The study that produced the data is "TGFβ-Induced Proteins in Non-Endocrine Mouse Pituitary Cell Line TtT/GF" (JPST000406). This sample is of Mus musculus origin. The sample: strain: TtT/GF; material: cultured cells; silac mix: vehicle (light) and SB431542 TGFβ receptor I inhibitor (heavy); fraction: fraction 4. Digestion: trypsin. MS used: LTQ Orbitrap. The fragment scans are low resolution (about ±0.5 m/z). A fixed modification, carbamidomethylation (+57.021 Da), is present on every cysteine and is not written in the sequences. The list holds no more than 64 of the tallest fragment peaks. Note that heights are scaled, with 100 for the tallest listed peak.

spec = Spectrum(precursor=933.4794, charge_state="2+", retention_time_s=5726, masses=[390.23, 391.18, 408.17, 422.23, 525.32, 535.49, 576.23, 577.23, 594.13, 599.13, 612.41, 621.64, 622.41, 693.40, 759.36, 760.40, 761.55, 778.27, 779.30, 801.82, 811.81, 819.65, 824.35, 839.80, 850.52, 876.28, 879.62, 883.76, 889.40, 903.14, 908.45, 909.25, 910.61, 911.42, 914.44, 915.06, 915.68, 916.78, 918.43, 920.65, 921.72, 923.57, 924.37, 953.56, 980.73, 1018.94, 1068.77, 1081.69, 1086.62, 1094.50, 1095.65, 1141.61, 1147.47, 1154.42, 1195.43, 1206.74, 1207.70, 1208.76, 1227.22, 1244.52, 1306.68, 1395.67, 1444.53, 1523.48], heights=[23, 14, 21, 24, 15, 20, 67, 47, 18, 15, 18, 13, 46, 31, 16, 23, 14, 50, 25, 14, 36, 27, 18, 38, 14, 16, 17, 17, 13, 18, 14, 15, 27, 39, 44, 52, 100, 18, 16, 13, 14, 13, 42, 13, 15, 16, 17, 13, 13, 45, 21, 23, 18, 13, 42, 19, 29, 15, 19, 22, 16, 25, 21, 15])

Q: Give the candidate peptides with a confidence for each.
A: NEVQSLNQEMASLLQR[Label:13C(6)] (confidence 99%)

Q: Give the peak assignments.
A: y(3) at 422.23 | y(5) at 622.41 | y(6) at 693.40 | y(14) 2+ at 811.81 | y(7) at 824.35 | prec-H2O 2+ at 924.37 | y(8) at 953.56 | y(9) at 1081.69 | y(10) at 1195.43 | b(11) at 1244.52 | y(12) at 1395.67 | b(13) at 1444.53

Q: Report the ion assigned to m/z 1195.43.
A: That peak, m/z 1195.43, is y(10): the last 10 residues (NQEMASLLQR), charge 1+.

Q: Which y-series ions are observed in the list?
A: y3, y5, y6, y7, y8, y9, y10, y12 and y14.

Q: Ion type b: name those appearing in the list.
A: b11 and b13.